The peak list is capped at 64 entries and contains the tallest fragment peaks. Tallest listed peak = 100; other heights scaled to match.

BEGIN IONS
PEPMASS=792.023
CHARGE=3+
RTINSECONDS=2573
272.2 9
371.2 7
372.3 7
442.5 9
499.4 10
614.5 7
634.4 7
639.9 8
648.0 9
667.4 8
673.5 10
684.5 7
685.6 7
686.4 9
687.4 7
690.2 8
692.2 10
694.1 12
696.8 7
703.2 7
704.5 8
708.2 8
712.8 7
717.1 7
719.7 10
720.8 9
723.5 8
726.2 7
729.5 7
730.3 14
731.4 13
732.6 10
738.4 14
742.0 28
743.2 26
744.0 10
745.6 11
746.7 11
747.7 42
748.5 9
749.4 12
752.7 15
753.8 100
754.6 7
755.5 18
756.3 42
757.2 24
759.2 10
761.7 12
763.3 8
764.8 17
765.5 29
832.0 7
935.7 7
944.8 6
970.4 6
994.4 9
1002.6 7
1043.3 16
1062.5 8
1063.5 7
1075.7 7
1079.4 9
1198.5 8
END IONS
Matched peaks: 272.2 y2 | 371.2 y3 | 499.4 y4 | 667.4 y6-H3PO4 | 712.8 y11-H2O++ | 738.4 y7-H3PO4 | 749.4 y19+++ | 756.3 b14-H3PO4++ or y12-H2O++ | 765.5 y6 or y12++ | 1002.6 b17++ | 1062.5 b10-NH3 | 1079.4 b10
Sequence: QPAPKPEPSFS[Phospho]EYAS[Phospho]VQVPR
Match confidence: fair, 65%
Other contenders: QPAPKPEPSFS[Phospho]EY[Phospho]ASVQVPR (speculative, 10%); QPAPKPEPS[Phospho]FSEYAS[Phospho]VQVPR (speculative, 10%); something unlisted (speculative, 15%)
These differ only in where the modification sits.
Organism: Homo sapiens

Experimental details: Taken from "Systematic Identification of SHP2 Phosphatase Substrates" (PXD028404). The sample under study is from Homo sapiens. The sample: strain: HEK293 SHP2 knockout; material: cells; genotype: SHP2 C459S/D425A substrate-trapping mutant; treatment: EGF; extract: global, PT66 phosphotyrosine antibody and PolyMAC enrichment. Proteins were digested with trypsin. Data were collected with CID fragmentation on LTQ Orbitrap Velos. MS2 resolution: low (0.5 m/z tolerance).